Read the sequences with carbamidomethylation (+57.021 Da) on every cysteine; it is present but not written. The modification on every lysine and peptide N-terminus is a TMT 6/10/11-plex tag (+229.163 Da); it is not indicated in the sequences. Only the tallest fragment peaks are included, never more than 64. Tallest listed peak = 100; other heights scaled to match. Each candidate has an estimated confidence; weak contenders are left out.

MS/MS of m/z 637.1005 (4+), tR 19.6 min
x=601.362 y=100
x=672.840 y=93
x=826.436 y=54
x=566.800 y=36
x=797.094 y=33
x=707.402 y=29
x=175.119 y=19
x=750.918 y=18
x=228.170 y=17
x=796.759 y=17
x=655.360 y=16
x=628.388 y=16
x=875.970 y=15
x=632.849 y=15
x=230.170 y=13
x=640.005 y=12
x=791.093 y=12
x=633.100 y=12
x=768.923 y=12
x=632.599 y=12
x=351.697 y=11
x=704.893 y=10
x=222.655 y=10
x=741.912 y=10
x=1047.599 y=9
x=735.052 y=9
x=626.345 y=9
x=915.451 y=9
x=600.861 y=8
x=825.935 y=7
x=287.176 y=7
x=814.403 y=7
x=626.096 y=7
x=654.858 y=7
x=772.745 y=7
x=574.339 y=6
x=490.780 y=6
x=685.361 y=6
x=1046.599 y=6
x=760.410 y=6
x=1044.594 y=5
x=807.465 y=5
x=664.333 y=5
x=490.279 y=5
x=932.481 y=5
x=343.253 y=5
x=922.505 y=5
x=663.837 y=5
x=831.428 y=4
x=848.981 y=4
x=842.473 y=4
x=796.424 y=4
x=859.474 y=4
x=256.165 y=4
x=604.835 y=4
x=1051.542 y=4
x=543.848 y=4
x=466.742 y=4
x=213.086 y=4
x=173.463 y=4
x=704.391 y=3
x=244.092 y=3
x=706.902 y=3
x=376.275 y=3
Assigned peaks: b7^2 601.362, y11^2 672.840, y9^2 566.800, b9^2 707.402, y1 175.119, b10^2 750.918, b4 628.388, prec-NH3^4 632.849, tag ion 230.170, y14^3 640.005, b17^3 791.093, prec-NH3^4 13C 633.100, prec-H2O^4 632.599, y5^2 351.697, y3^2 222.655, b10-H2O^2 741.912, y17^3 735.052, y7-NH3 915.451, y4^2 287.176, y6-NH3 814.403, int. DKT 574.339, y5-NH3 685.361, b11^2 807.465, y11-NH3^2 664.333, y7 932.481, b1 343.253, b13^2 922.505, y11-H2O^2 663.837, y6 831.428, b12-H2O^2 848.981, b15^2 1051.542, b6^2 543.848, y7^2 466.742, int. DP 213.086
Sequence: LGIDKTDPDSLTEEEIRR [very strong, 99%]
Elemental formula: C103[13C]8H187N27[15N]2O38; Monoisotopic mass: 2544.3801 Da; Share of listed intensity explained: 64%; Cleavages seen: 12 of 17; Protein match: C-1-tetrahydrofolate synthase, cytoplasmic (CTHT_0045900, G0S9H4); Stretches of unproven order: G2-D4, K5-T6, P8-D9, I16-R17

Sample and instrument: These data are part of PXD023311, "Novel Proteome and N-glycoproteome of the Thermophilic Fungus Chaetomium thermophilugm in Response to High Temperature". Sampled organism(s): Thermochaetoides thermophila. The sample: strain: CGMCC 3.17990; material: mycelium; medium: CCM medium; time: 3 days growth; temperature: 30, 50 and 55 °C mixed in one TMT set; fraction: 7. The protease used was trypsin. How were the spectra acquired? On Q Exactive Plus, using HCD.